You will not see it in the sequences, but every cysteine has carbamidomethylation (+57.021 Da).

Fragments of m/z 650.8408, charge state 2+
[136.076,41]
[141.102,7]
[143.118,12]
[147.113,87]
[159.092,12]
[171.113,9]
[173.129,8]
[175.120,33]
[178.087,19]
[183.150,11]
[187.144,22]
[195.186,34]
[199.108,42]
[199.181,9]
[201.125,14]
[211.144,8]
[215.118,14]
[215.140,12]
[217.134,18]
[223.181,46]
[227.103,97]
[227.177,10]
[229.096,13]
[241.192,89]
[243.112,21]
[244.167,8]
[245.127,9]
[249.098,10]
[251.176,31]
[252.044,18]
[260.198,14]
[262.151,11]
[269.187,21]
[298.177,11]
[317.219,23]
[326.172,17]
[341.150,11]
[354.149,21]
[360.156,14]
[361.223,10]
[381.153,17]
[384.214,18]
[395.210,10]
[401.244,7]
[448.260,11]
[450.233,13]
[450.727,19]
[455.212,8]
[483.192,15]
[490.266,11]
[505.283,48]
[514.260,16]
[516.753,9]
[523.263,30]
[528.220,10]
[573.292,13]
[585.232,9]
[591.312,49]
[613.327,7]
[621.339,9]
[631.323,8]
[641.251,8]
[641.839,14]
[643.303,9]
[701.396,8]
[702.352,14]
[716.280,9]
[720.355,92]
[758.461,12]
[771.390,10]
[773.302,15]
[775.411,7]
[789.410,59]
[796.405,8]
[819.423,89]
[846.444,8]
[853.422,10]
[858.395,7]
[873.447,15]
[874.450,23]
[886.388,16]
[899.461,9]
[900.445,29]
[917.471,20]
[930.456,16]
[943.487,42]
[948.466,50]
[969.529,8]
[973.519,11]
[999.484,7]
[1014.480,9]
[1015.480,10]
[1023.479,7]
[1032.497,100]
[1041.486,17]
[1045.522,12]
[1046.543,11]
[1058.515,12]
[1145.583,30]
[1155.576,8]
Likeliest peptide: (ac)-LLDQHFGMGLK
How sure: 0.85
Runners-up: something unlisted, probability 0.15
Modified residues: acetylation on the N-terminus
Elemental formula: C59H93N15O16S
Mass error: +1.9 ppm
Intensity explained: 35%
Bonds covered: 9 of 10
Protein's organism: Bombyx mori
Precursor neutral mass: 1299.667 Da
Order not shown by the fragments: H5-F6
Interpreted peaks: [(147.113, "y1"), (260.198, "y2"), (317.219, "y3"), (448.260, "y4"), (505.283, "y5"), (789.410, "y7"), (395.210, "y7^2"), (917.471, "y8"), (1032.497, "y9"), (516.753, "y9^2"), (1145.583, "y10"), (573.292, "y10^2"), (269.187, "b2"), (384.214, "b3"), (796.405, "b6"), (853.422, "b7"), (1041.486, "b9"), (900.445, "y8-NH3"), (450.727, "y8-NH3^2"), (1014.480, "y9-H2O"), (1015.480, "y9-NH3"), (251.176, "b2-H2O"), (631.323, "b5-H2O"), (1023.479, "b9-H2O"), (241.192, "a2"), (641.839, "prec-H2O^2"), (381.153, "int DQH"), (528.220, "int DQHF")]

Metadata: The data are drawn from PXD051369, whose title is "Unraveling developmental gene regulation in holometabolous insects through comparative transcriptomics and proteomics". The sample was taken from Bombyx mori. Recorded for this sample: material: whole animal; time: pupa, day 3 post-pupation; stage: pupa. The proteins underwent trypsin digestion. Fragmentation: HCD; instrument: Orbitrap Exploris 480.